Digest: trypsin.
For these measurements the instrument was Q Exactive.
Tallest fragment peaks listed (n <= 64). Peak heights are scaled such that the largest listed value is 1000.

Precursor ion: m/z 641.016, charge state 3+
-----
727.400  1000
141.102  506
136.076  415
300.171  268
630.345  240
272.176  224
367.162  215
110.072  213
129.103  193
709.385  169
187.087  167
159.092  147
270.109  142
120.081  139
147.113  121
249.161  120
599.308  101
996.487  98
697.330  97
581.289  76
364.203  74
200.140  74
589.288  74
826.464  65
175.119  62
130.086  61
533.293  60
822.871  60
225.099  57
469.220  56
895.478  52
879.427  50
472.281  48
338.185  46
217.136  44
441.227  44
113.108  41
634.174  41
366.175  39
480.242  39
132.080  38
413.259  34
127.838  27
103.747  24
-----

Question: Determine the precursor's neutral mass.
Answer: First m/z − 1.00728, then × 3: 1920.026 Da.

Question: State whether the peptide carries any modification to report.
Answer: Modifications to report: none.

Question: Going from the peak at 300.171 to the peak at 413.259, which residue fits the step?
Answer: The spacing comes out at 113.088. That corresponds to leucine or isoleucine (L/I), residue mass 113.084.

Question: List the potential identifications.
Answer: LWIMSHLDVVPPGDLTK (99%)

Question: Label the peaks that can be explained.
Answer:
ion	m/z
H immonium	110.072
y1-H2O	129.103
y1-NH3	130.086
y1	147.113
W immonium	159.092
int SH	225.099
int PGD	270.109
a2	272.176
b2	300.171
int SHL	338.185
y7++	364.203
int HLD	366.175
int PPGD	367.162
b3	413.259
int IMSH	469.220
int PPGDL	480.242
y5	533.293
int PPGDLT	581.289
y6	630.345
y7-H2O	709.385
y7	727.400
y8	826.464
y16-H2O++	895.478